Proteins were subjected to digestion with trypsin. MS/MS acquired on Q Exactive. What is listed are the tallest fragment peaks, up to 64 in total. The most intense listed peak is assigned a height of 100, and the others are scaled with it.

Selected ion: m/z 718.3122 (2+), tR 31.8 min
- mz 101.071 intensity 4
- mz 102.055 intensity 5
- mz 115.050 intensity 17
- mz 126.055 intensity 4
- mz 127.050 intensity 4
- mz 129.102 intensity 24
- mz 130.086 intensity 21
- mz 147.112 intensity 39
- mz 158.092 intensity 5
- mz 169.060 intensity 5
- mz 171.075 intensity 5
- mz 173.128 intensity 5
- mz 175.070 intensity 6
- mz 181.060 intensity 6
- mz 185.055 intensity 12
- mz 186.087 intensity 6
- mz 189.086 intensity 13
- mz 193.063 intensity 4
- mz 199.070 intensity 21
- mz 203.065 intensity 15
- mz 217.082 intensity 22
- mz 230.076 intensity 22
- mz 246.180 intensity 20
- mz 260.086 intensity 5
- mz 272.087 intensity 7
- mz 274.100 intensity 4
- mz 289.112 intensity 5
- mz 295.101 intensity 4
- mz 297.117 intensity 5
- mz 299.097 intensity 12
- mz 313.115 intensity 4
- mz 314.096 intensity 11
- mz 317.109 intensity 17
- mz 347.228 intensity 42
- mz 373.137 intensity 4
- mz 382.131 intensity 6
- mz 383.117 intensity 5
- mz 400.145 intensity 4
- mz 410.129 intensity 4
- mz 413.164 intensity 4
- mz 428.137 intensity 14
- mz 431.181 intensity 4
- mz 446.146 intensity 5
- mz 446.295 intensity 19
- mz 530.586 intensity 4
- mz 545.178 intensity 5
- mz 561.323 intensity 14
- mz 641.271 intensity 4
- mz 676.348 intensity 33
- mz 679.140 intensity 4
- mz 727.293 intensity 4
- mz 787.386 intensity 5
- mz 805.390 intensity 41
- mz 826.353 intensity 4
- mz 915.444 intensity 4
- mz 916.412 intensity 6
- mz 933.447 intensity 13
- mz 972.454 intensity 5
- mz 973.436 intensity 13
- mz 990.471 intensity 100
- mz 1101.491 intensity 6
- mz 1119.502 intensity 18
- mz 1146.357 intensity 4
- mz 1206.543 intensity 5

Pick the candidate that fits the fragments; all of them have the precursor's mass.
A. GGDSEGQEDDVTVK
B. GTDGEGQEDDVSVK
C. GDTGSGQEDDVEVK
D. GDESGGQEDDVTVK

GGDSEGQEDDVTVK (A). Totals of matched b and y ions: 15 for A, 3 for B, 3 for C and 10 for D.

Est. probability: 0.99
Fragment ions:
147.112	y1
246.180	y2
347.228	y3
446.295	y4
561.323	y5
676.348	y6
805.390	y7
933.447	y8
990.471	y9
1119.502	y10
1206.543	y11
115.050	b2
230.076	b3
317.109	b4
446.146	b5
129.102	y1-H2O
130.086	y1-NH3
787.386	y7-H2O
915.444	y8-H2O
972.454	y9-H2O
973.436	y9-NH3
1101.491	y10-H2O
299.097	b4-H2O
428.137	b5-H2O
289.112	a4
158.092	internal GQ-CO
175.070	internal DS-CO
185.055	internal DS-H2O
186.087	internal GQ
189.086	internal SE-CO
199.070	internal SE-H2O
203.065	internal DS
217.082	internal SE
260.086	internal GDS
274.100	internal SEG
373.137	internal QED
101.071	imm(Q)
102.055	imm(E)